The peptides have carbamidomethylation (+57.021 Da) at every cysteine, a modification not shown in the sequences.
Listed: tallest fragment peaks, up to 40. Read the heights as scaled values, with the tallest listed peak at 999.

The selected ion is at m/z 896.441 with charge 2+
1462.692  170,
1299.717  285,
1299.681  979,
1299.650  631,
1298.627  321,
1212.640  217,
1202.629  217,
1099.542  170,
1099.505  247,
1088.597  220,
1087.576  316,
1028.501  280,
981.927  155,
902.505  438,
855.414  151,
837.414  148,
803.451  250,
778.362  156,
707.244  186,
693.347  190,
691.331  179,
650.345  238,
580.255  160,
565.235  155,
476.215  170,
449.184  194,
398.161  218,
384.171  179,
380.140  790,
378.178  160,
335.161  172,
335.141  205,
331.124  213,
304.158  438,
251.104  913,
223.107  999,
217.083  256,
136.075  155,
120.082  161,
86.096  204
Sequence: SELSYLAHNLCEIDK (probable, 90%)
Elemental formula: C77H122N20O27S | Backbone bonds with an ion: 5 of 14 | Protein: Cell division cycle protein 23 homolog (CDC23, Q9UJX2) | Taxon: Homo sapiens | Order not shown by the fragments: S1-E2, S4-Y5, H8-K15
Assignments: 1028.501: y8, 1099.505: y9, 1462.692: y12, 217.083: b2, 580.255: b5, 693.347: b6, 86.096: Imm-L/I, 136.075: Imm-Y

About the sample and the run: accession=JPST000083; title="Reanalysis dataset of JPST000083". Material from Homo sapiens was analysed. Conditions of this sample: strain: 414C2 induced pluripotent stem cell line; material: cells. Cleavage enzyme: trypsin. The instrument was TripleTOF 5600.